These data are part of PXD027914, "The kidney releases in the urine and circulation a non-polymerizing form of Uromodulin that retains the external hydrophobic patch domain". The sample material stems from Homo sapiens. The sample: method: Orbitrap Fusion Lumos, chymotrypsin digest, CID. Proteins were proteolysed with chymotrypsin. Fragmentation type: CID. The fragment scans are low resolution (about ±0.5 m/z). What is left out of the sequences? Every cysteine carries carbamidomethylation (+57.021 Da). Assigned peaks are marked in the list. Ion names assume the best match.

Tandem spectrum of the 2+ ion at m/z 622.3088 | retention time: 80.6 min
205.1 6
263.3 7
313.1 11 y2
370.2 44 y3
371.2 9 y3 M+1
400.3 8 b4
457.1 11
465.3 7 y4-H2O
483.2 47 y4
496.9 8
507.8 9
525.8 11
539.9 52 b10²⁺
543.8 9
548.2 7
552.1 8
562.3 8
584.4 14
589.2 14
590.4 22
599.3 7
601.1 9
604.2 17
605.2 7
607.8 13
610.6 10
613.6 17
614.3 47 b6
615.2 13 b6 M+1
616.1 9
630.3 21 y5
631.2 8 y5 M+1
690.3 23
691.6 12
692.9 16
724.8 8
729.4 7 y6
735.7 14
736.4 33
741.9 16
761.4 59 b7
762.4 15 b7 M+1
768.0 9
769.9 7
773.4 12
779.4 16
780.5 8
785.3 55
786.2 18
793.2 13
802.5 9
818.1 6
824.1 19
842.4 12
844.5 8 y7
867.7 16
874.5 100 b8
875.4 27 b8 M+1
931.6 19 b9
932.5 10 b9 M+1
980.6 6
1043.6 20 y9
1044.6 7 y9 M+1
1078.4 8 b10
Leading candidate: AEAKDVFLGM[Oxidation]F (prob. 99%)
Elemental formula: C57H86N12O17S; Intensity explained: 50%; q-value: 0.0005; Protein: Albumin (ALB, P02768); Protein positions: 344-354; Protein's organism: Homo sapiens; Stretches of unproven order: A1-E2, A3-K4